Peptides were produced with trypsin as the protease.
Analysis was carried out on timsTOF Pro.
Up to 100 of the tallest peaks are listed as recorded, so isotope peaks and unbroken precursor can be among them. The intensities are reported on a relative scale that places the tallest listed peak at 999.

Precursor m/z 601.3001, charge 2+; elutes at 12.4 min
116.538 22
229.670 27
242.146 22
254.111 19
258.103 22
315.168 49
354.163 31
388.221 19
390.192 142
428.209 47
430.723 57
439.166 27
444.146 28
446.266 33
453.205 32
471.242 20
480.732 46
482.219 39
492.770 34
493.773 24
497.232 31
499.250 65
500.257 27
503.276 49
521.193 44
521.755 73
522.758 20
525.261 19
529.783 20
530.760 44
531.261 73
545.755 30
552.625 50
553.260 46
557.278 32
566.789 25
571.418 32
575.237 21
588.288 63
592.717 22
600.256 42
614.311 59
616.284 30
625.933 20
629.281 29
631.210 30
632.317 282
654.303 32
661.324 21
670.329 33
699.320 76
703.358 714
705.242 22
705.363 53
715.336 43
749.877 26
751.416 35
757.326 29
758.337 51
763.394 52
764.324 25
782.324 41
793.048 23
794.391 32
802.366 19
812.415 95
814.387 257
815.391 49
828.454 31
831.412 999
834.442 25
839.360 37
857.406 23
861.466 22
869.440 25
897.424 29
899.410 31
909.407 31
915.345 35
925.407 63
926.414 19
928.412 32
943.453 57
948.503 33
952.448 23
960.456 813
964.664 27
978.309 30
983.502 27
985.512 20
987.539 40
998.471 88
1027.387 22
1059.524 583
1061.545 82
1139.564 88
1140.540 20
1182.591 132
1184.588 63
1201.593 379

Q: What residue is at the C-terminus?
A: K, lysine.

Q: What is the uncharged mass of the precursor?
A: Neutral mass: 1200.586 Da; formula: (m/z − 1.00728) × 2.

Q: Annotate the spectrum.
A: b3 = 242.146 | y3-H2O = 315.168 | y4 = 390.192 | internal AVEQ = 428.209 | y9++ = 480.732 | b5-NH3 = 482.219 | b5 = 499.250 | b5 isotope = 500.257 | y5 = 503.276 | y10-NH3++ = 521.755 | b6-NH3 = 553.260 | y11-NH3++ = 557.278 | y6-H2O = 614.311 | y6 = 632.317 | b7 = 699.320 | y7 = 703.358 | b8-H2O = 794.391 | b8 = 812.415 | y8-NH3 = 814.387 | y8-NH3 isotope = 815.391 | y8 = 831.412 | b9 = 869.440 | y9-NH3 = 943.453 | y9 = 960.456 | b10 = 998.471 | y10 = 1059.524 | parent = 1201.593

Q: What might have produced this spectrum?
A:
* AAVEQAELGEGK - firm

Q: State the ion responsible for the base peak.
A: For m/z 831.412, the assignment is y8: the last 8 residues (QAELGEGK), charge 1+.